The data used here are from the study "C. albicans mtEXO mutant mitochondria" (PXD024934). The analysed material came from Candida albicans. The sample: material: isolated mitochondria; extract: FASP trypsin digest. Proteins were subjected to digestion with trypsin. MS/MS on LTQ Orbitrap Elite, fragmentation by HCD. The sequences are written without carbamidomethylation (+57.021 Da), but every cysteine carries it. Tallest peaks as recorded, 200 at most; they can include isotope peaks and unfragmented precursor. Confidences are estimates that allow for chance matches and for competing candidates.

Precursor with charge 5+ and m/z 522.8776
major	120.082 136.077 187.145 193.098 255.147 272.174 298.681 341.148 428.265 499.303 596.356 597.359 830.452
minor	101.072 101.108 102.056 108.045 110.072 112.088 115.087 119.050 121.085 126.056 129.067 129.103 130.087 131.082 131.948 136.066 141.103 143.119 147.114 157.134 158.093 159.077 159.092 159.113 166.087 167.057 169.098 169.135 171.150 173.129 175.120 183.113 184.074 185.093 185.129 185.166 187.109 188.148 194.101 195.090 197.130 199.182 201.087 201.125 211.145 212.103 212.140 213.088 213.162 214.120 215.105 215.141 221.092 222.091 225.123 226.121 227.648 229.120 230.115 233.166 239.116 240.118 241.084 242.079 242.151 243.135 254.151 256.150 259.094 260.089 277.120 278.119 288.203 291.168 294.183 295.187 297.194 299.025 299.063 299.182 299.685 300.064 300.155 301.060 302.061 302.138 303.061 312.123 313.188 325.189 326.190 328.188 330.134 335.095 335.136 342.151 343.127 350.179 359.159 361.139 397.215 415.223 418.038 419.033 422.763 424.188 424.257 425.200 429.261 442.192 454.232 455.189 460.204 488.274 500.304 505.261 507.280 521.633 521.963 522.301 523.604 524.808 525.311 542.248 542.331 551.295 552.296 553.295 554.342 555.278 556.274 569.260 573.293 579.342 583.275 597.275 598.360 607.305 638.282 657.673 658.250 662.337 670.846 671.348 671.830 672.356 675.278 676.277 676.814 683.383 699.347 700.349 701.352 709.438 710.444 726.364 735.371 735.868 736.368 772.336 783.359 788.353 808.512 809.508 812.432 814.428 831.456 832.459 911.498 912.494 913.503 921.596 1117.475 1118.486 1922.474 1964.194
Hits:
- GYNPDQIEEALTGSDVIVIPAGVPR, high
Explained intensity: 61%
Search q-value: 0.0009
Protein: Malate dehydrogenase (MDH1-1, Q5AMP4)
Taxon: Candida albicans
Observed mass: 2609.352 Da
Order not fixed by the main ion series: G1-Y2, P4-Q6, E8-A10, L11-V16, G22-V23
Identified fragments:
m/z 101.07: Q immonium
m/z 102.06: E immonium
m/z 112.09: R-NH3 immonium
m/z 129.07: internal AG
m/z 131.08: internal TG-CO
m/z 136.08: Y immonium
m/z 141.10: internal PA-CO
m/z 157.13: internal AL-CO
m/z 158.09: y1-NH3
m/z 159.08: internal TG
m/z 169.10: internal PA
m/z 169.14: internal VP-CO
m/z 175.12: y1
m/z 185.09: internal PD-CO
m/z 185.13: internal AL
m/z 185.17: internal VI-CO
m/z 187.11: internal DV-CO
m/z 187.15: internal LT-CO
m/z 188.15: internal LT-CO isotope
m/z 193.10: a2
m/z 194.10: a2 isotope
m/z 197.13: internal VP
m/z 201.09: internal EA
m/z 211.15: internal IP
m/z 212.10: internal NP
m/z 213.09: internal PD
m/z 213.16: internal VI
m/z 215.11: internal DV
m/z 215.14: internal LT
m/z 221.09: b2
m/z 225.12: internal IE-H2O
m/z 226.12: internal PAG
m/z 241.08: internal EE-H2O
m/z 242.08: internal GSD-H2O
m/z 242.15: internal QI
m/z 243.14: internal IE
m/z 254.15: internal GVP
m/z 255.15: y2-NH3
m/z 256.15: y2-NH3 isotope
m/z 259.09: internal EE
m/z 260.09: internal GSD
m/z 272.17: y2
m/z 298.68: y6^2+
m/z 299.18: y6^2+ isotope
m/z 299.69: y6^2+ 2nd isotope
m/z 302.14: internal SDV
m/z 312.12: internal EEA-H2O
m/z 325.19: internal PAGV
m/z 326.19: internal PAGV isotope
m/z 328.19: internal DVI
m/z 330.13: internal EEA
m/z 335.14: b3
m/z 341.15: internal PDQ
m/z 342.15: internal PDQ isotope
m/z 359.16: internal GSDV
m/z 361.14: internal TGSD
m/z 415.22: internal EALT
m/z 428.27: y4
m/z 454.23: internal PDQI
m/z 455.19: internal NPDQ
m/z 499.30: y5
m/z 500.30: y5 isotope
m/z 583.28: internal PDQIE
m/z 596.36: y6
m/z 597.36: y6 isotope
m/z 598.36: y6 2nd isotope
m/z 658.25: b6-NH3
m/z 675.28: b6
m/z 676.28: b6 isotope
m/z 709.44: y7
m/z 710.44: y7 isotope
m/z 788.35: b7
m/z 808.51: y8
m/z 921.60: y9
m/z 1117.48: b10
m/z 1118.49: b10 isotope